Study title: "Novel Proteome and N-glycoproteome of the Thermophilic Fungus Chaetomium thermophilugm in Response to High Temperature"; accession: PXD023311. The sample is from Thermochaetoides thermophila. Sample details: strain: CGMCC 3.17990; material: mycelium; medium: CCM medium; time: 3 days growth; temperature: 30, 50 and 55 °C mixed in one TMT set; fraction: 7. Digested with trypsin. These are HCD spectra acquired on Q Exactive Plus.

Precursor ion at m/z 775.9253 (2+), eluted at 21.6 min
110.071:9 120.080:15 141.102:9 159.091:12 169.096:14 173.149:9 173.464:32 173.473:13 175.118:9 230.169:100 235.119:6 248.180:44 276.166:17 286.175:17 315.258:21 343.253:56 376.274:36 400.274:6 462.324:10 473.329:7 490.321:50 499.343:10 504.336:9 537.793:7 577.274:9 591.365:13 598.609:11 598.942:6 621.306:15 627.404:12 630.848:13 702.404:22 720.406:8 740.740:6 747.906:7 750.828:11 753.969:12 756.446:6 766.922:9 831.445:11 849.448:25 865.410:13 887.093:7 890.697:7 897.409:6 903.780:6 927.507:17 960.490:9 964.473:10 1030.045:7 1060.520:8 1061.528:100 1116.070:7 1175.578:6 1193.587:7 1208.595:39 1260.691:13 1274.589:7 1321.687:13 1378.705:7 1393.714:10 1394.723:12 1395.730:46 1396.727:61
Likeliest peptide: (tmt)-LFPDEESQK(tmt)
Confidence: very high, 99%
Modified residues: a TMT 6/10/11-plex tag on the N-terminus and a TMT 6/10/11-plex tag on K9; Calculated mass: 1549.8394 Da; Precursor error: -2.1 ppm; Share of listed intensity explained: 49%; Cleavages seen: 8 of 8; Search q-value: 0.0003; From protein: Reverse transcriptase domain-containing protein (CTHT_0008870, G0S062); Protein's organism: Chaetomium thermophilum; Observed mass: 1549.836 Da; Order taken from the database: none
Explained peaks:
110.071 9 unknown
120.080 15 Imm-F
141.102 9 unknown
159.091 12 unknown
169.096 14 unknown
173.149 9 unknown
173.464 32 unknown
173.473 13 unknown
175.118 9 unknown
230.169 100 tag ion
235.119 6 unknown
248.180 44 unknown
276.166 17 unknown
286.175 17 unknown
315.258 21 a1
343.253 56 b1
376.274 36 y1
400.274 6 unknown
462.324 10 a2
473.329 7 unknown
490.321 50 b2
499.343 10 unknown
504.336 9 y2
537.793 7 unknown
577.274 9 unknown
591.365 13 y3
598.609 11 unknown
598.942 6 unknown
621.306 15 unknown
627.404 12 unknown
630.848 13 unknown
702.404 22 b4
720.406 8 y4
740.740 6 unknown
747.906 7 unknown
750.828 11 unknown
753.969 12 unknown
756.446 6 unknown
766.922 9 precursor-18(2+)
831.445 11 b5
849.448 25 y5
865.410 13 unknown
887.093 7 unknown
890.697 7 unknown
897.409 6 unknown
903.780 6 unknown
927.507 17 unknown
960.490 9 b6
964.473 10 y6
1030.045 7 unknown
1060.520 8 unknown
1061.528 100 y7
1116.070 7 unknown
1175.578 6 b8
1193.587 7 unknown
1208.595 39 y8
1260.691 13 unknown
1274.589 7 unknown
1321.687 13 unknown
1378.705 7 unknown
1393.714 10 unknown
1394.723 12 unknown
1395.730 46 unknown
1396.727 61 unknown